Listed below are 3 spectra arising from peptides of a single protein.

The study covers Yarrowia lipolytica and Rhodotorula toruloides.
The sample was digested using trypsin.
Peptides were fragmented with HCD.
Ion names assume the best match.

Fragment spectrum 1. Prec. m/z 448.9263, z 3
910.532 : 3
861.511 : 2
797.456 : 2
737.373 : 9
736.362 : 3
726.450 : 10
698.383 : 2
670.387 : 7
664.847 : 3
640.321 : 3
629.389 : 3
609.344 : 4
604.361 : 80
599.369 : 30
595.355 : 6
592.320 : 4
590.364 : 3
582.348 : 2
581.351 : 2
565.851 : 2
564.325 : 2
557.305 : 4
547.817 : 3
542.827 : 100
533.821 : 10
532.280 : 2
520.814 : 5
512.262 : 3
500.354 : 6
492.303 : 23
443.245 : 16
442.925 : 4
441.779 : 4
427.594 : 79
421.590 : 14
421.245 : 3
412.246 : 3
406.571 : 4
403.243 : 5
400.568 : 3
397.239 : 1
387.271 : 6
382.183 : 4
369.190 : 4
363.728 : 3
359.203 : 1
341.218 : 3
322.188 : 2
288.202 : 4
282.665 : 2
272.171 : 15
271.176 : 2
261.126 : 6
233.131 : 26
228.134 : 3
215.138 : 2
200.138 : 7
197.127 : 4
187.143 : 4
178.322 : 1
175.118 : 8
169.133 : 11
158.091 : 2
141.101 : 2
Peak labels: y1 +R (175.118), y2 +L (288.202), y3 +V (387.271), y4 +L (500.354), y6 +PE (726.450), y6^2 (363.728), y7^2 +R (441.779), y8^2 +T (492.303), y9^2 +T (542.827), y10^2 +L (599.369), b2 +M[Oxidation]L (261.126), y1-NH3 (158.091), y2-NH3 (271.176), y9-H2O^2 (533.821), y10-H2O^2 (590.364), b2-CH4SO (197.127), a2 (233.131), precursor-CH4SO^3 (427.594), precursor-H2O^3 (442.925), internal LT-CO (187.143), internal LT (215.138), internal TTR (359.203)
Assignment: M[Oxidation]LTTRPELVLR
Estimated confidence: 0.99
Next best: none found

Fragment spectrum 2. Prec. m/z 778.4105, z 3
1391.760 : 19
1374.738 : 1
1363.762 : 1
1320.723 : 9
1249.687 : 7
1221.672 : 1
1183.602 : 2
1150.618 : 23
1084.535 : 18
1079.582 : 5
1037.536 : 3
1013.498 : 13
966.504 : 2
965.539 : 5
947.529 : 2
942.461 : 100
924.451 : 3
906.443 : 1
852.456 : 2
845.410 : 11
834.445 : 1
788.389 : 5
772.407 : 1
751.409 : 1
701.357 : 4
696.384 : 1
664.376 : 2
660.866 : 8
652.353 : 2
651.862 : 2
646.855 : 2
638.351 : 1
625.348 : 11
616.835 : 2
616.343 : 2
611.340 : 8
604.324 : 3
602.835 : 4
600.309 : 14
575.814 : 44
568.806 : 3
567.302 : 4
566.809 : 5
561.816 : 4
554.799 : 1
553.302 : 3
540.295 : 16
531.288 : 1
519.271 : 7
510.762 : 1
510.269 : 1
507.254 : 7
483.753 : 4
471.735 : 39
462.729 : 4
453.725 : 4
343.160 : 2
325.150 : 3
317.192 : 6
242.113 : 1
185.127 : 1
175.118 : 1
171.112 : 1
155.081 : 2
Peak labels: y1 +R (175.118), y3 +AA (317.192), y6 +PAD (600.309), y7 +T (701.357), y8 +S (788.389), y9 +G (845.410), y10 +P (942.461), y10^2 (471.735), y11 +A (1013.498), y11^2 (507.254), y12 +A (1084.535), y13 +V (1183.602), b2 +LA (185.127), b6 (664.376), b7 +S (751.409), b8 +T (852.456), b9 +L (965.539), b10 +N (1079.582), b10^2 (540.295), b11 +A (1150.618), b11^2 (575.814), b12 +V (1249.687), b12^2 (625.348), b13 +A (1320.723), b13^2 (660.866), b14 +A (1391.760), b14^2 (696.384), y10-H2O (924.451), y10-H2O^2 (462.729), b8-H2O (834.445), b9-H2O (947.529), b10-H2O^2 (531.288), b11-H2O^2 (566.809), b11-NH3^2 (567.302), b12-H2O^2 (616.343), b12-NH3^2 (616.835), b13-H2O^2 (651.862), b13-NH3^2 (652.353), b14-NH3 (1374.738), a14 (1363.762), precursor-H2O^3 (772.407), internal PG (155.081), internal AV (171.112), internal PGS (242.113), internal PGST (343.160)
Assignment: LAQTLHSTLNAVAAPGSTPADAAR
Estimated confidence: 0.99
Next best: none found

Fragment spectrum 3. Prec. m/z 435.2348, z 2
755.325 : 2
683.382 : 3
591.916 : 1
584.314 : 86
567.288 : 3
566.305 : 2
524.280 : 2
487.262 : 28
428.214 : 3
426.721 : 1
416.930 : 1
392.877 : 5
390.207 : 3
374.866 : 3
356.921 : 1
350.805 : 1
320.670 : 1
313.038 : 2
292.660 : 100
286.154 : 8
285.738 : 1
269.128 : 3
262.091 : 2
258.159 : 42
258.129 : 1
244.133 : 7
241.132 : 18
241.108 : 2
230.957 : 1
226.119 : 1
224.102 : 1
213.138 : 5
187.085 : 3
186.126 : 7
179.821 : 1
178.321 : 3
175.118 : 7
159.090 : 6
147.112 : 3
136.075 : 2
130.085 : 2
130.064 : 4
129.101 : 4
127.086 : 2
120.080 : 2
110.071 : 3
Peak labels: y1 +R (175.118), y3 +SQ (390.207), y4 +P (487.262), y4^2 (244.133), y5 +P (584.314), y5^2 (292.660), y6 +V (683.382), b2 +WV (286.154), b5 +PPS (567.288), y5-H2O (566.305), a2 (258.159), precursor-NH3^2 (426.721), imm. W (159.090)
Assignment: WVPPSQR
Estimated confidence: 0.99
Next best: none found

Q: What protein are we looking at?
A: Eukaryotic translation initiation factor 3 subunit A (TIF32, A0A061BH40, Rhodotorula toruloides).

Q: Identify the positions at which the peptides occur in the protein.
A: MLTTRPELVLR (1-11), LAQTLHSTLNAVAAPGSTPADAAR (549-572), WVPPSQR (1050-1056).

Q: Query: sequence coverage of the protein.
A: Covered residues: 42/1070 (4%).